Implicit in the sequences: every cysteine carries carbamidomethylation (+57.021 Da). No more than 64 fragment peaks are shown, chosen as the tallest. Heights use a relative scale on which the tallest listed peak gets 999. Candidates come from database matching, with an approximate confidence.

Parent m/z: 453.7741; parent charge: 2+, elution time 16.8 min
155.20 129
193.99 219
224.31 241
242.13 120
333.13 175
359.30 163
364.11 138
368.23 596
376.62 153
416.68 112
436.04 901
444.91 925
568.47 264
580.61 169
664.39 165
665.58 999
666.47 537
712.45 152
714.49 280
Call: GPSPPVKPK
ID confidence: 95%
Chemical formula: C42H71N11O11 | Theoretical neutral mass: 905.5335 Da | Precursor mass error: +0.2 ppm | Share of listed intensity explained: 64% | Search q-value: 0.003 | Neutral mass: 905.534 Da | Residues the ladder does not order: G1-P2, V6-K9
What each peak is:
155.20 129 b2
193.99 219 n/a
224.31 241 b3-H2O
242.13 120 b3
333.13 175 n/a
359.30 163 n/a
364.11 138 n/a
368.23 596 n/a
376.62 153 n/a
416.68 112 n/a
436.04 901 b5
444.91 925 precursor-H2O 2+
568.47 264 y5
580.61 169 n/a
664.39 165 n/a
665.58 999 y6
666.47 537 y6 M+1
712.45 152 n/a
714.49 280 n/a

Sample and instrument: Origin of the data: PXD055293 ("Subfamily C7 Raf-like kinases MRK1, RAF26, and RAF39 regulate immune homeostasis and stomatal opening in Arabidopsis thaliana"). Sampled organism(s): Arabidopsis thaliana. Conditions of this sample: extract: anti-GFP immunoprecipitation. Proteolytic enzyme: trypsin. The experiment used Orbitrap Fusion as its mass spectrometer. Fragments were measured at unit resolution, so match them within 0.5 m/z.